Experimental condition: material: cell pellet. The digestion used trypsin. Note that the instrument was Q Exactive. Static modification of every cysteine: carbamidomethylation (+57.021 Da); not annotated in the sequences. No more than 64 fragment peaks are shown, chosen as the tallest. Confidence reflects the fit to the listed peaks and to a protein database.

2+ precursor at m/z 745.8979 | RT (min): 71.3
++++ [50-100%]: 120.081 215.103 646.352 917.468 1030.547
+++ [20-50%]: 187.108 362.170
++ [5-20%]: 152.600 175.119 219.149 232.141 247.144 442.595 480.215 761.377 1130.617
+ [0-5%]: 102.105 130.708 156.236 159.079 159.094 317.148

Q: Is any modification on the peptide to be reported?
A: Nope.

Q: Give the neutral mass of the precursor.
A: Take the m/z, subtract 1.00728, multiply what remains by 2, and you get 1489.781 Da.

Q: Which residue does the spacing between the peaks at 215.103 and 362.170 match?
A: The gap comes to 147.067. The residue that fits is phenylalanine (F), residue mass 147.068.

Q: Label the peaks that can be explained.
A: imm. F 120.081, y9 917.468, b2 215.103, y6 646.352, y10 1030.547, a2 187.108, b3 362.170, b11 1130.617, y2 232.141, VF-CO internal 219.149, y7 761.377, VF internal 247.144, y1 175.119

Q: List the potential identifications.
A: DVFVLGVDATLEGR (0.99)

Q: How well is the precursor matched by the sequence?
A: We calculate m/z 745.8961, so the error is +2.4 ppm.

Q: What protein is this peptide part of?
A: Periplasmic binding protein domain-containing protein (HMPREF9195_00919, A0AA87NRE5, Treponema medium), residues 254 to 267.